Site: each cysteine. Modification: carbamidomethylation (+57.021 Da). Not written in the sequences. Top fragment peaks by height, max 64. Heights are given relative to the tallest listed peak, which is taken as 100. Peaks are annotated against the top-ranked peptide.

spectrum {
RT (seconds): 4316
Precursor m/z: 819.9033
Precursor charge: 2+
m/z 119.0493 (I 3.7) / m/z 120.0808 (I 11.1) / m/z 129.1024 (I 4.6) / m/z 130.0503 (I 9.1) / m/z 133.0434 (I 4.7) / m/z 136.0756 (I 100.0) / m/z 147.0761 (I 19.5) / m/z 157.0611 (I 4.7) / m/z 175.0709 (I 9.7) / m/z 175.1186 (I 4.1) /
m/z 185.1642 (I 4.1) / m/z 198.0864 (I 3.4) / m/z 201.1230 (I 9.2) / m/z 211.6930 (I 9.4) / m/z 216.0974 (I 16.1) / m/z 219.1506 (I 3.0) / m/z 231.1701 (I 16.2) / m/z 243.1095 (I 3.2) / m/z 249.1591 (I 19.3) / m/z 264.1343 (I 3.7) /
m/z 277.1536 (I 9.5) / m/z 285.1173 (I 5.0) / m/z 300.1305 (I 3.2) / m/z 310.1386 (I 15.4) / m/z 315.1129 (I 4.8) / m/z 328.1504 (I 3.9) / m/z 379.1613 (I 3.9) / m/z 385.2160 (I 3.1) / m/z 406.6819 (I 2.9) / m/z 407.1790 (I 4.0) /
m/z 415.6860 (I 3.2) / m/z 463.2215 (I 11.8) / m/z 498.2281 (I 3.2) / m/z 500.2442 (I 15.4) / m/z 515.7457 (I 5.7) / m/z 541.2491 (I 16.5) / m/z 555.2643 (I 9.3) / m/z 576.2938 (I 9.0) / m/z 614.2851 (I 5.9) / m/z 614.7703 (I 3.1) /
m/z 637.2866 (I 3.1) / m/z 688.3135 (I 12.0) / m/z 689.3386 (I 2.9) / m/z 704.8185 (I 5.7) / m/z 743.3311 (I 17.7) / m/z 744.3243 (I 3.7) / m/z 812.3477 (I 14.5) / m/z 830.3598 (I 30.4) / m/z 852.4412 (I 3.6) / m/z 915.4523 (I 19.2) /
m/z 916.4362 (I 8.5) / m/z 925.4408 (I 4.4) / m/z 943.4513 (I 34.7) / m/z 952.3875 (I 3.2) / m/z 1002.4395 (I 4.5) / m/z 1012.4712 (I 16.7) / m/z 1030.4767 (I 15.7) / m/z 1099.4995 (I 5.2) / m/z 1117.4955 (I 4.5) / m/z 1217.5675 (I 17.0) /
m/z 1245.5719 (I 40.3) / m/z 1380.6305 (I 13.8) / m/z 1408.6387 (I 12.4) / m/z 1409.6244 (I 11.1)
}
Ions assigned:
136.08 imm Y
1245.57 b11
943.45 b8
830.36 b7
147.08 int. SS-CO
249.16 int. YL-CO
915.45 a8
743.33 b6
1217.57 a11
1012.47 b9-H2O
231.17 y2
216.10 int. SQ
1030.48 b9
500.24 b4
812.35 b7-H2O
1380.63 a12
1408.64 b12
463.22 b8-H2O^2+
1409.62 b12 isotope
175.07 int. SS
277.15 int. YL
201.12 int. SI
614.29 b5
515.75 b9^2+
704.82 b12^2+
1099.50 b10-H2O
157.06 int. SS-H2O
1117.50 b10
925.44 b8-H2O
407.18 b7-NH3^2+
379.16 int. SQY
744.32 b6 isotope
198.09 int. SQ-H2O
415.69 b7^2+
385.22 b3
614.77 b11-NH3^2+
406.68 b7-H2O^2+
Interpretation: RVEDNESISSQYLV
Estimated confidence: 99%
Molecular formula: C69H111N19O27; Theoretical neutral mass: 1637.7897 Da; Precursor error: +1.4 ppm; Backbone bonds with an ion: 10 of 13; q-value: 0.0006

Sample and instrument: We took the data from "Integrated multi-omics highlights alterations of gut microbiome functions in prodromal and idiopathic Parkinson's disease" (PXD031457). Protease for the digest: trypsin. The mass spectrometer used for acquisition was Q Exactive HF.